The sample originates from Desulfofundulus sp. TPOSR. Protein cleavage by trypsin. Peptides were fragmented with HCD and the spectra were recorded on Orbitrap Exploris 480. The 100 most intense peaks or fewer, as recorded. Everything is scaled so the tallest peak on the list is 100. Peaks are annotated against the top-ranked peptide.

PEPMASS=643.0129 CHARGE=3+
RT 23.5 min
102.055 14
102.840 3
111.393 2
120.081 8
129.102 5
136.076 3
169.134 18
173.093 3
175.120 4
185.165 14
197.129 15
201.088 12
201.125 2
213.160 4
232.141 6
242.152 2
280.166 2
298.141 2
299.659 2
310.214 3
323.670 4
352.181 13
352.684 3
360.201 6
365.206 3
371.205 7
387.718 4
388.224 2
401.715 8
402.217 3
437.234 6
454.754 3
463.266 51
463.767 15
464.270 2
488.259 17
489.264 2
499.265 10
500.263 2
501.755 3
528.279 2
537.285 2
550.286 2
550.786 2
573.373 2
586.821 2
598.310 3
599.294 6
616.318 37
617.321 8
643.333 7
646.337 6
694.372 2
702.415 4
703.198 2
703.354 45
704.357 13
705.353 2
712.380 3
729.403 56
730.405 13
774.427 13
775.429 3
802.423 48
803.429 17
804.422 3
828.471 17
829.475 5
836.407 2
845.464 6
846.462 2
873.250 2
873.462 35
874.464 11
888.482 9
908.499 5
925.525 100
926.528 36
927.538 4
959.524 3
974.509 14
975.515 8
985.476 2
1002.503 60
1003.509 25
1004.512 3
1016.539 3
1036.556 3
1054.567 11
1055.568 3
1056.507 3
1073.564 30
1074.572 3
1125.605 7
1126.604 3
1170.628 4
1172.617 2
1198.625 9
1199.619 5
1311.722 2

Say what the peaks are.
175.120 y1, 232.141 y2, 360.201 y3, 488.259 y4, 616.318 y5, 729.403 y6, 365.206 y6 2+, 828.471 y7, 925.525 y8, 463.266 y8 2+, 1054.567 y9, 1125.605 y10, 371.205 b3, 499.265 b4, 646.337 b5, 323.670 b5 2+, 703.354 b6, 352.181 b6 2+, 802.423 b7, 401.715 b7 2+, 873.462 b8, 437.234 b8 2+, 1002.503 b9, 501.755 b9 2+, 550.286 b10 2+, 1198.625 b11, 599.294 y5-NH3, 712.380 y6-NH3, 908.499 y8-NH3, 454.754 y8-NH3 2+, 1036.556 y9-H2O, 120.081 b2-NH3 2+, 985.476 b9-NH3, 774.427 a7, 845.464 a8, 974.509 a9, 1170.628 a11, 169.134 int. PV-CO, 173.093 int. AE-CO, 197.129 int. PV, 201.088 int. AE, 242.152 int. IQ, 298.141 int. AEP, 310.214 int. PVI, 102.055 imm. E, 352.684 b6 2+ isotope, 402.217 b7 2+ isotope, 463.767 y8 2+ isotope, 464.270 y8 2+ 2nd isotope, 489.264 y4 isotope, 550.786 b10 2+ isotope, 617.321 y5 isotope, 704.357 b6 isotope, 730.405 y6 isotope, 775.429 a7 isotope, 803.429 b7 isotope, 829.475 y7 isotope, 846.462 a8 isotope, 874.464 b8 isotope, 926.528 y8 isotope, 927.538 y8 2nd isotope, 975.515 a9 isotope, 1003.509 b9 isotope, 1004.512 b9 2nd isotope, 1055.568 y9 isotope, 1126.604 y10 isotope, 1199.619 b11 isotope

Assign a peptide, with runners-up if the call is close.
1. RVDQFGVAEPVIQQQGR, probability 99%
Further peaks fit a co-eluting peptide: LVGGAGEETILAR [z=2] - 213.160 b2, 573.373 y5, 702.415 y6, 888.482 y8, 959.524 y9, 1016.539 y10, 1073.564 y11